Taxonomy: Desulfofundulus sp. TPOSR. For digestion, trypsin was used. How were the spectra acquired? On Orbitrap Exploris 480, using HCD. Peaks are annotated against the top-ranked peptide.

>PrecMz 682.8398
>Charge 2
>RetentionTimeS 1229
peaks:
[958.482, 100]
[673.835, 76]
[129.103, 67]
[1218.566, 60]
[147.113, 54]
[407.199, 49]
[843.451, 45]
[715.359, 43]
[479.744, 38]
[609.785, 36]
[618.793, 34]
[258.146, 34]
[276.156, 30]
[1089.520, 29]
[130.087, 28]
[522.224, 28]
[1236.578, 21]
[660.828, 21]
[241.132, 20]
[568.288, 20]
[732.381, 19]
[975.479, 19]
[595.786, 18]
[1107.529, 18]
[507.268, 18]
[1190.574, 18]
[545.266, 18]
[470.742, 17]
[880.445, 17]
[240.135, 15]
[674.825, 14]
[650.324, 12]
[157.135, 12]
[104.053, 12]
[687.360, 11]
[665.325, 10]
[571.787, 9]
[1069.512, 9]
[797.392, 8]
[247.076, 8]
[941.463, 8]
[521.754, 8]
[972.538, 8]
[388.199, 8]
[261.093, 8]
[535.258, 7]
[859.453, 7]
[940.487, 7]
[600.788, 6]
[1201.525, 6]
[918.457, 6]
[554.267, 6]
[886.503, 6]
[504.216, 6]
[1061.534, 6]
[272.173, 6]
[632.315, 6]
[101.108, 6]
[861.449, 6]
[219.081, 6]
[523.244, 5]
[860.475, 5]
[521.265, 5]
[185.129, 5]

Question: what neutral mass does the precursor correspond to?
The expression (m/z − 1.00728) × 2 evaluates to 1363.665 Da.

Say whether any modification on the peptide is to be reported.
No, nothing to report.

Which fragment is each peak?
147.113 (y1) | 276.156 (y2) | 407.199 (y3) | 522.224 (y4) | 650.324 (y5) | 797.392 (y6) | 1107.529 (y8) | 554.267 (y8²⁺) | 632.315 (y9²⁺) | 568.288 (b4) | 715.359 (b5) | 843.451 (b6) | 958.482 (b7) | 479.744 (b7²⁺) | 1089.520 (b8) | 545.266 (b8²⁺) | 1218.566 (b9) | 609.785 (b9²⁺) | 129.103 (y1-H2O) | 130.087 (y1-NH3) | 258.146 (y2-H2O) | 504.216 (y4-H2O) | 241.132 (b2-NH3) | 388.199 (b3-NH3) | 941.463 (b7-NH3) | 470.742 (b7-H2O²⁺) | 1201.525 (b9-NH3) | 600.788 (b9-H2O²⁺) | 687.360 (a5) | 1061.534 (a8) | 1190.574 (a9) | 673.835 (parent-H2O²⁺) | 219.081 (int. DM-CO) | 247.076 (int. DM) | 261.093 (int. ME) | 101.108 (imm. K) | 104.053 (imm. M)

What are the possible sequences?
TRFYFKDMEK
Confidence: confident
Next best: none

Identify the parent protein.
Dissimilatory sulfite reductase D (DsrD) (SAMN02745219_00874, A0A1M6DA61, Desulfofundulus thermosubterraneus), residues 18 to 27.

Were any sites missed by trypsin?
2; cleavage was missed after R2 and K6.